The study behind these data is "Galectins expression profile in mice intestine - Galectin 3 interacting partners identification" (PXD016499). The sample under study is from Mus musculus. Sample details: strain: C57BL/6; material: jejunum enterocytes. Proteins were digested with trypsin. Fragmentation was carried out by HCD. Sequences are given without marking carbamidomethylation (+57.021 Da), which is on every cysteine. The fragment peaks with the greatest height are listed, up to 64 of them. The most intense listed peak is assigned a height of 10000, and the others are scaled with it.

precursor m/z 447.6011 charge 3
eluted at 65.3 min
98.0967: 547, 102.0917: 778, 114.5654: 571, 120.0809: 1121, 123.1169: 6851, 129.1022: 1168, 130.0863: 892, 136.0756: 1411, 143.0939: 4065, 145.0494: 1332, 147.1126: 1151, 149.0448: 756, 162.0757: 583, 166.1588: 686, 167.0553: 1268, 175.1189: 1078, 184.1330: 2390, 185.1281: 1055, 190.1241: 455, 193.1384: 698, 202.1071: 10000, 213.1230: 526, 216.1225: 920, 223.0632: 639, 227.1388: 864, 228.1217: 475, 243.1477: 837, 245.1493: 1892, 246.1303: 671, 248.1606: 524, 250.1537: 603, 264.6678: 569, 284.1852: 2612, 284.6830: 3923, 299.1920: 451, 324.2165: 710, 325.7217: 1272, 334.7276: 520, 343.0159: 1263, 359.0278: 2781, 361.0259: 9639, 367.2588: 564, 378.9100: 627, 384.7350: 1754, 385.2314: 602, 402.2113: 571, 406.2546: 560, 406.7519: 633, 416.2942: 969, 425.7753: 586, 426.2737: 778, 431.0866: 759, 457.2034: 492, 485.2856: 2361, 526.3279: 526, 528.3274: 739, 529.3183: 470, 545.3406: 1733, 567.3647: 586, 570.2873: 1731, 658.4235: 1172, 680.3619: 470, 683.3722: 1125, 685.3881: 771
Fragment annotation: 175.1189: y1, 416.2942: y3, 545.3406: y4, 658.4235: y5, 185.1281: b2, 426.2737: b4, 683.3722: b6, 385.2314: y6-H2O++
Proposed sequence: IALQQELEIKR
Match probability: 65%
Observed mass: 1339.781 Da